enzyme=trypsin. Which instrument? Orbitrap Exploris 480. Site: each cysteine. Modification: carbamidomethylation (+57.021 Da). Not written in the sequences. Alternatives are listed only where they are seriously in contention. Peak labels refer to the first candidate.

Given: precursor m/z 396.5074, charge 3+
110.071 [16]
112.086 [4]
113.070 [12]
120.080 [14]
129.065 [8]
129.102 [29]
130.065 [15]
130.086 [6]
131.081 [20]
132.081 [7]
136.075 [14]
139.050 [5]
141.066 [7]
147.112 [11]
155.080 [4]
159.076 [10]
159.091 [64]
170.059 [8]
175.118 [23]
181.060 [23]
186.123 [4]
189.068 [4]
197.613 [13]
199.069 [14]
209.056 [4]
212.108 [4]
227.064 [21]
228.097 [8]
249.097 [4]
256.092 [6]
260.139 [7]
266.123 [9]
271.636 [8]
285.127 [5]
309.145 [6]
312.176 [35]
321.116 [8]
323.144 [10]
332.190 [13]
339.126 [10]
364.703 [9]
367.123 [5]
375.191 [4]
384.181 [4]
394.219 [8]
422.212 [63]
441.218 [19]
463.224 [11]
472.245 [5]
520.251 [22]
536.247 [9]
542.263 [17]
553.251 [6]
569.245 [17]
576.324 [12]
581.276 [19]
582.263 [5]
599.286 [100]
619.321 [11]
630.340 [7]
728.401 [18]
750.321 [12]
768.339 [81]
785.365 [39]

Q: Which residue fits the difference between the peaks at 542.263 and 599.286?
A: Observed difference: 57.023. Matching residue: glycine (G). Residue mass: 57.021.

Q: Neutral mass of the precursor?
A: The value is 1186.500 Da, the product of (m/z − 1.00728) and 3.

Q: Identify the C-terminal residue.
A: R = arginine.

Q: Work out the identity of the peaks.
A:
  175.12 y_1 +R
  312.18 y_2 +H
  441.22 y_3 +E
  542.26 y_4 +T
  271.64 y_4(2+)
  599.29 y_5 +G
  785.37 y_6 +W
  212.11 y_3-H2O(2+)
  581.28 y_5-H2O
  582.26 y_5-NH3
  768.34 y_6-NH3
  384.18 y_6-H2O(2+)
  227.06 b_2-H2O
  131.08 int GT-CO
  141.07 int GT-H2O
  159.08 int GT
  110.07 H immonium
  112.09 R-NH3 immonium
  159.09 W immonium

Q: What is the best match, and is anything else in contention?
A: EDGTWGTEHR
Confidence: very strong, 99%

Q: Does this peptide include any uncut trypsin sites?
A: Zero missed sites.

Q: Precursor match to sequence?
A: Taking 396.5074 as the calculated m/z, the error equals 0.0 ppm.

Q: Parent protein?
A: Galectin-1 (Lgals1, P16045), residues 65 to 74.